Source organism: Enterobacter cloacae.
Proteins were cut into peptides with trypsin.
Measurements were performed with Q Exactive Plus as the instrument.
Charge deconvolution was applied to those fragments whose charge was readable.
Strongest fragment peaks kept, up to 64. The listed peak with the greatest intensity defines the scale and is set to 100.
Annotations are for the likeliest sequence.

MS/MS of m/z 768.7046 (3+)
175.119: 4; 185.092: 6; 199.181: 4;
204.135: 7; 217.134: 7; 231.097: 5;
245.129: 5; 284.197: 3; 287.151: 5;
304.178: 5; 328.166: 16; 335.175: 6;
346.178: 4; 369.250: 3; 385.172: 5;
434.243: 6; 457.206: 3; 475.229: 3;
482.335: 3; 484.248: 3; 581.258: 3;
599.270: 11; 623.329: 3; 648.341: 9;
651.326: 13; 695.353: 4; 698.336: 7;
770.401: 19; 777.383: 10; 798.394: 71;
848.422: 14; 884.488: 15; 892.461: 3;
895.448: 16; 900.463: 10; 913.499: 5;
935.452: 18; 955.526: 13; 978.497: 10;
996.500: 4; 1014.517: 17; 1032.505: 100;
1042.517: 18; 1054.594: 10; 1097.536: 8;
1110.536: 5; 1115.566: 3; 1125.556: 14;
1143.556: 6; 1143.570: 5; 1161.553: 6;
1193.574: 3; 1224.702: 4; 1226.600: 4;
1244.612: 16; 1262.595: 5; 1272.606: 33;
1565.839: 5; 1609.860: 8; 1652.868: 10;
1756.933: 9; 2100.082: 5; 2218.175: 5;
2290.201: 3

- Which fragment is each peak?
  204.135 (y2), 335.175 (y3), 434.243 (y4), 648.341 (y6), 777.383 (y7), 848.422 (y8), 935.452 (y9), 1032.505 (y10), 1161.553 (y11), 1262.595 (y12), 304.178 (b2), 651.326 (b5), 798.394 (b6), 895.448 (b7), 1042.517 (b8), 1143.556 (b9), 1272.606 (b10), 287.151 (b2-NH3), 1125.556 (b9-H2O), 623.329 (a5), 770.401 (a6), 1014.517 (a8), 1115.566 (a9), 1244.612 (a10), 185.092 (int(PS)), 217.134 (int(FP-CO)), 231.097 (int(TE)), 245.129 (int(FP)), 328.166 (int(PFT-H2O)), 346.178 (int(PFT)), 385.172 (int(EPSA)), 599.270 (int(PSAEVD))

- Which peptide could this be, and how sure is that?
  FRPSYFPFTEPSAEVDVMGK (99%)

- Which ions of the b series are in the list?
  b2, b5, b6, b7, b8, b9 and b10.